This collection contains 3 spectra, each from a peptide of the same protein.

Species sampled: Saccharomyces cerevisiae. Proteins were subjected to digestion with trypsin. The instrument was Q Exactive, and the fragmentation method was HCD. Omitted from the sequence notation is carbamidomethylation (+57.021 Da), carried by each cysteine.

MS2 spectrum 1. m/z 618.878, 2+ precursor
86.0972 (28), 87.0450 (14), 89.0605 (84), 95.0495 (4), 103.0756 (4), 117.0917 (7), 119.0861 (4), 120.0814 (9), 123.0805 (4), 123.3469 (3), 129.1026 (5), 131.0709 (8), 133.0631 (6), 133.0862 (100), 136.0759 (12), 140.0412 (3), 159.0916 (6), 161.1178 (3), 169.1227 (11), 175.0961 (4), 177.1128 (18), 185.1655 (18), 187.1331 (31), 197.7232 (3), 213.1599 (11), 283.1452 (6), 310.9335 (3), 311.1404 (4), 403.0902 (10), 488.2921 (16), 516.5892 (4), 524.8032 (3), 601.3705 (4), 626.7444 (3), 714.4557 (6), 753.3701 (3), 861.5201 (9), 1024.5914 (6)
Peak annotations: 488.2921 [y4], 601.3705 [y5 +I], 714.4557 [y6 +I], 861.5201 [y7 +F], 1024.5914 [y8 +Y], 213.1599 [b2 +LV], 129.1026 [y1-H2O], 185.1655 [a2], 86.0972 [immonium L/I], 120.0814 [immonium F], 136.0759 [immonium Y]
Hits:
- LVYFIIPMLK (99%)

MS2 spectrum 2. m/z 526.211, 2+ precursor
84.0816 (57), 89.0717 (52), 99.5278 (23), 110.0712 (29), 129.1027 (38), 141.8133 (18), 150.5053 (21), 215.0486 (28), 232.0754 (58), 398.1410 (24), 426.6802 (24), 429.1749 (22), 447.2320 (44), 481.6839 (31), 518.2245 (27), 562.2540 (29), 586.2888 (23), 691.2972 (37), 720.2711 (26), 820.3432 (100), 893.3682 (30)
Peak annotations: 447.2320 [y4], 562.2540 [y5 +D], 691.2972 [y6 +E], 820.3432 [y7 +E], 232.0754 [b2 +AC], 481.6839 [y8-H2O++]
Hits:
- ACEEDSANR (99%)

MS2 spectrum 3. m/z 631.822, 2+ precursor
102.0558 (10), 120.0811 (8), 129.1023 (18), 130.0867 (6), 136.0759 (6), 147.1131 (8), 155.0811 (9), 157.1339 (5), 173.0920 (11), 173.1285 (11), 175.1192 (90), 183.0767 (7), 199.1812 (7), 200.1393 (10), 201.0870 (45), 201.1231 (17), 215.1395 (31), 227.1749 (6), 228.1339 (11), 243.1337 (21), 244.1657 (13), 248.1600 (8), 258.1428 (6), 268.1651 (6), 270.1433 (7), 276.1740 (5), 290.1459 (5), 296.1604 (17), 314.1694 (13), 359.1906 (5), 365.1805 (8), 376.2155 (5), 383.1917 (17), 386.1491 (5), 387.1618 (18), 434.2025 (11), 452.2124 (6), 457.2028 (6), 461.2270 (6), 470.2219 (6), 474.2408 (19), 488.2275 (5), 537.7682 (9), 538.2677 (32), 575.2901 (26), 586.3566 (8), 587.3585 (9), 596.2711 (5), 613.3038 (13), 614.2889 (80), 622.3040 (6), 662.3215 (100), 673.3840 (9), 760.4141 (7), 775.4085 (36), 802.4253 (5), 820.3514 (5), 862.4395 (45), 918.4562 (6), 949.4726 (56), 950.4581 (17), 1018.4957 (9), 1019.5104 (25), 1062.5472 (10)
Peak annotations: 175.1192 [y1 +R], 474.2408 [y4 +GNQ], 575.2901 [y5 +T], 662.3215 [y6 +S], 775.4085 [y7 +I], 862.4395 [y8 +S], 949.4726 [y9 +S], 1062.5472 [y10 +L], 201.0870 [b2 +EA], 314.1694 [b3 +L], 488.2275 [b5 +SS], 183.0767 [b2-H2O], 296.1604 [b3-H2O], 383.1917 [b4-H2O], 470.2219 [b5-H2O], 102.0558 [a1], 173.0920 [a2], 173.1285 [int. LS-CO], 201.1231 [int. LS], 359.1906 [int. ALSS]
Hits:
- EALSSISTGNQR (99%)

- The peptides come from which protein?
  rDNA transcriptional regulator POL5 (POL5, P39985).

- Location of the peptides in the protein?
  ACEEDSANR (406-414), EALSSISTGNQR (822-833), LVYFIIPMLK (884-893).

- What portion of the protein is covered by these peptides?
  3% of the sequence (31 out of 1022 residues).